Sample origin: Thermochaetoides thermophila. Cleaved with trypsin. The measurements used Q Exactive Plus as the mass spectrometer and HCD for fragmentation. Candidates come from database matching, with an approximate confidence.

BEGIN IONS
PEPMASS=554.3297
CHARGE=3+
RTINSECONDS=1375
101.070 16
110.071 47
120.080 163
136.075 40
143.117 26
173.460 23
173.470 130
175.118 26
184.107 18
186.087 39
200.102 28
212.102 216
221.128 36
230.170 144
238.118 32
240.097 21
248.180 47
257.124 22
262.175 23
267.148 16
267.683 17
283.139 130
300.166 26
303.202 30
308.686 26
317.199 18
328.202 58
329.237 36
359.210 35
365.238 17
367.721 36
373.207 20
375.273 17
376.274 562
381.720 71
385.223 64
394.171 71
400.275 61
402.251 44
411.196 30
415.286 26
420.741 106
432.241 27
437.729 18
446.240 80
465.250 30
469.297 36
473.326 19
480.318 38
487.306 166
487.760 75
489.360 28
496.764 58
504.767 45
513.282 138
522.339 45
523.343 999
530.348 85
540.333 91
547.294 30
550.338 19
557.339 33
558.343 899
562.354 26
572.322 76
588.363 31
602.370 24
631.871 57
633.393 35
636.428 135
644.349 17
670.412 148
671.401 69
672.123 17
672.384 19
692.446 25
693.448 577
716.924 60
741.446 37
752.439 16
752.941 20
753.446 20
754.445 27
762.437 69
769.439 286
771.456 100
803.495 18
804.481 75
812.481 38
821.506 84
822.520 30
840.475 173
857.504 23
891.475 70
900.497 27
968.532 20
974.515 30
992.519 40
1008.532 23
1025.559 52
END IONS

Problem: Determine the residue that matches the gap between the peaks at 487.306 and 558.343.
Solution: Delta = 71.037; match: alanine (A) (residue mass 71.037).

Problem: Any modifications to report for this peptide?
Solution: Yes, the peptide carries a TMT 6/10/11-plex tag on the N-terminus and a TMT 6/10/11-plex tag on K12.

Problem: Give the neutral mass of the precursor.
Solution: Take the m/z, subtract 1.00728, multiply what remains by 3, and you get 1659.967 Da.

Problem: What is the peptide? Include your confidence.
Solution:
  (tmt)-VASAPNAQGLFK(tmt) [almost certain, 99%]

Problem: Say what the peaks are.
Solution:
- y1, 376.274
- y2, 523.343
- y2(2+), 262.175
- y3, 636.428
- y4, 693.448
- y5, 821.506
- b1, 329.237
- b2, 400.275
- b3, 487.306
- b4, 558.343
- b6, 769.439
- b7, 840.475
- b8, 968.532
- b9, 1025.559
- y5-NH3, 804.481
- b3-H2O, 469.297
- b4-H2O, 540.333
- b9-NH3, 1008.532
- a4, 530.348
- a6, 741.446
- a7, 812.481
- internal-PN-CO, 184.107
- internal-NA, 186.087
- internal-AQ, 200.102
- internal-PN, 212.102
- internal-AQG, 257.124
- internal-APN, 283.139
- internal-PNAQ, 411.196
- internal-QGLF, 446.240
- immonium Q, 101.070
- immonium F, 120.080
- cleaved tag, 230.170

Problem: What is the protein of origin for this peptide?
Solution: non-specific serine/threonine protein kinase (CTHT_0005670, G0RY73, Chaetomium thermophilum), residues 162 to 173.

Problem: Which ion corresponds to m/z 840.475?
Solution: m/z: 840.475 | Ion: b7 | Description: the first 7 residues (VASAPNA), charge 1+

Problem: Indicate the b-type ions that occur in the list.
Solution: b1, b2, b3, b4, b6, b7, b8 and b9.

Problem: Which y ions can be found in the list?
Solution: y1, y2, y3, y4 and y5.